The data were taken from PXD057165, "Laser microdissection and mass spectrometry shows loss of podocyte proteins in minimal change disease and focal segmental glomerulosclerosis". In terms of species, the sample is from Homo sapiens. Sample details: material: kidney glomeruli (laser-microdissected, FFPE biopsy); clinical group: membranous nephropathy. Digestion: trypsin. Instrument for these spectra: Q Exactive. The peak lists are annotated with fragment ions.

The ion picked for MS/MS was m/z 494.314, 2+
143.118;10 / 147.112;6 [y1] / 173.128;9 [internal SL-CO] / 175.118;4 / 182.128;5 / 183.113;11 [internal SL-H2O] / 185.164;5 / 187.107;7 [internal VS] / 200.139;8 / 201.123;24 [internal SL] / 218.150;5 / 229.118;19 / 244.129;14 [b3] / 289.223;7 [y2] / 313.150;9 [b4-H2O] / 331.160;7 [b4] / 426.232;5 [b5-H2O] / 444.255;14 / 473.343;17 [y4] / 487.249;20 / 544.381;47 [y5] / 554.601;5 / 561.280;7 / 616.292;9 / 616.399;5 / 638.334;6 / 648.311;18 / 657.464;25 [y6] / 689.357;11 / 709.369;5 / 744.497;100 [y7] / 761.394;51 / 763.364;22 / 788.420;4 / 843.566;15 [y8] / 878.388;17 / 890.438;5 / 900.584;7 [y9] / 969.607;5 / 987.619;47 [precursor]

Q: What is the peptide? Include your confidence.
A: SGVSLAALK(me)K
Confidence: fairly confident

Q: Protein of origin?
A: Histone H1.4 (H1-4, P10412), residues 55 to 64; the same sequence is also encoded elsewhere (other genes: 2).

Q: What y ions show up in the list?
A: y1, y2, y4, y5, y6, y7, y8 and y9.